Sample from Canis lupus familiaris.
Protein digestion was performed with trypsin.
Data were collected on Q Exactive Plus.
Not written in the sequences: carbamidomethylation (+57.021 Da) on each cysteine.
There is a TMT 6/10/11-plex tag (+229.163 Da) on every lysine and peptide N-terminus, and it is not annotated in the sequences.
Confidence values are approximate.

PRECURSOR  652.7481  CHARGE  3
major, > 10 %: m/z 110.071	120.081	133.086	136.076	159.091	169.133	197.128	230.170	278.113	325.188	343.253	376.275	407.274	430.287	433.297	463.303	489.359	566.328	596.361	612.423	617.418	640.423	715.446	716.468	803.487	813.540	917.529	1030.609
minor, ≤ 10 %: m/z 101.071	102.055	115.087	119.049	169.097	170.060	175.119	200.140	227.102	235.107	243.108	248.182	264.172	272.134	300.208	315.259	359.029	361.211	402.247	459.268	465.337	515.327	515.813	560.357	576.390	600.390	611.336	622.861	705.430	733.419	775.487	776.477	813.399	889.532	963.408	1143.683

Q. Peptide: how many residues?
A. Number of residues: 13.

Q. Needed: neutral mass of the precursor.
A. Subtract 1.00728 from the m/z and multiply the result by 3: 1955.222 Da.

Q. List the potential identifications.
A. LSPIYNLIPVQIK 0.99

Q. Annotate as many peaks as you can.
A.
ion	m/z
imm Q	101.071
imm Y	136.076
int(PV-CO)	169.133
int(PV)	197.128
intact tag	230.170
int(YN)	278.113
a1	315.259
int(PVQ)	325.188
b1	343.253
y1	376.275
y5^2+	407.274
b2	430.287
y2	489.359
y3-NH3	600.390
y3	617.418
b4	640.423
y10^2+	715.446
a5	775.487
b5	803.487
y5	813.540
a6	889.532
b6	917.529
b7	1030.609

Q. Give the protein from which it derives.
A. Complement component C9 (C9, A0A8C0SMY1), residues 477 to 489; number of other genes with the same peptide: 8.

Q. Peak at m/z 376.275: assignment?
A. The peak at m/z 376.275 is y1: the last residue (K), charge 1+.